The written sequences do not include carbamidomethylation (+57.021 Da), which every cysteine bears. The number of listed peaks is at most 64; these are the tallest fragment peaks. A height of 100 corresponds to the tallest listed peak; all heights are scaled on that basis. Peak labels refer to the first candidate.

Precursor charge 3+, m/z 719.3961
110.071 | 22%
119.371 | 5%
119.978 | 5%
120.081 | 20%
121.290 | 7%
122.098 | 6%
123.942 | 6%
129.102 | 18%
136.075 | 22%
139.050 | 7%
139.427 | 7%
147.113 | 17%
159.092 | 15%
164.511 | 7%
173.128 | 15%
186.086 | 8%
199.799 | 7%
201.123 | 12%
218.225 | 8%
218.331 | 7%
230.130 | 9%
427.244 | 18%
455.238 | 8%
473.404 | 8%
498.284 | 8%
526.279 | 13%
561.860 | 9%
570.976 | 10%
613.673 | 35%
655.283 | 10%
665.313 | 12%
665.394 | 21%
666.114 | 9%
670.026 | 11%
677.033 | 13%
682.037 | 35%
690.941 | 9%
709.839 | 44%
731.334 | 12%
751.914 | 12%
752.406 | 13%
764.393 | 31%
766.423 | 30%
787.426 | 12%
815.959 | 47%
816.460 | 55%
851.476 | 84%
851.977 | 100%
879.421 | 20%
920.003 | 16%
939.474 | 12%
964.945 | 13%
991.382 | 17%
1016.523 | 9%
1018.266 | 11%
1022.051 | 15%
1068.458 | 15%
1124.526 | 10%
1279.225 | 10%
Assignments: 147.11 y1 +K | 665.39 y11²⁺ | 766.42 y13²⁺ +SD | 815.96 y14²⁺ +V | 851.48 y15²⁺ +A | 920.00 y16²⁺ +H | 613.67 y16³⁺ | 1022.05 y18²⁺ +GF | 455.24 b4 | 526.28 b5 +A | 129.10 y1-H2O | 427.24 a4 | 498.28 a5 | 110.07 immonium H | 120.08 immonium F | 136.08 immonium Y | 816.46 y14²⁺+i | 851.98 y15²⁺+i
Suggested sequence: IGFHAVSDRPGYIIMRPVK (prob. 0.90)
Mods: none
Elemental formula: C99H158N28O24S
Monoisotopic mass: 2155.1724 Da
Precursor error: -2.8 ppm
Measured neutral mass: 2155.166 Da
Order taken from the database: G2-F3, S7-D8, R9-V18

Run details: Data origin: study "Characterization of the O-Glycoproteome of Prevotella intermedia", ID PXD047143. Sample: Prevotella intermedia ATCC 25611 = DSM 20706. Protein cleavage by trypsin. MS instrument: Orbitrap Fusion Lumos.